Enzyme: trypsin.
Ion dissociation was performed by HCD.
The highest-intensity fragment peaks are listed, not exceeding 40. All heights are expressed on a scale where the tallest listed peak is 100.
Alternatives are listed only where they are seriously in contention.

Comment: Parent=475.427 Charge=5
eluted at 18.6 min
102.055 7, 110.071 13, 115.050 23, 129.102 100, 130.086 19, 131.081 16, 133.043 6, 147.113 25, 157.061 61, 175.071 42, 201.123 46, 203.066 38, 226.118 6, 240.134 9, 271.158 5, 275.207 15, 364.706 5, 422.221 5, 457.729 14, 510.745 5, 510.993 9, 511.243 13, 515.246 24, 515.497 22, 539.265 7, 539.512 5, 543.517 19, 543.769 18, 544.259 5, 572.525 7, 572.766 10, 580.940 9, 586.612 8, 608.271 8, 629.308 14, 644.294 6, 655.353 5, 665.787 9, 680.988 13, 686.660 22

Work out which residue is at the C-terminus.
That is lysine (K).

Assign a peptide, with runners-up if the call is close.
SDIGDKGKNKDEGDVC[Carbamidomethyl]NHEKK
Est. probability: 0.99

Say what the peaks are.
147.113 [y1] | 275.207 [y2] | 271.158 [y4^2] | 655.353 [y5] | 457.729 [y7^2] | 515.246 [y8^2] | 608.271 [y10^2] | 665.787 [y11^2] | 586.612 [y15^3] | 629.308 [y16^3] | 686.660 [y18^3] | 203.066 [b2] | 129.102 [y1-18] | 130.086 [y1-17] | 175.071 [a2] | 102.055 [E immonium] | 110.071 [H immonium] | 133.043 [C(cam) immonium]

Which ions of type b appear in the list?
b2.

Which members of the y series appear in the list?
y1, y2, y4, y5, y7, y8, y10, y11, y15, y16 and y18.

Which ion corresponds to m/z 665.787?
What appears at m/z 665.787 is y11^2, namely the last 11 residues (DEGDVCNHEKK), charge 2+.

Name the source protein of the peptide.
Calcium uptake protein 1, mitochondrial (MICU1, Q9BPX6), residues 68 to 88.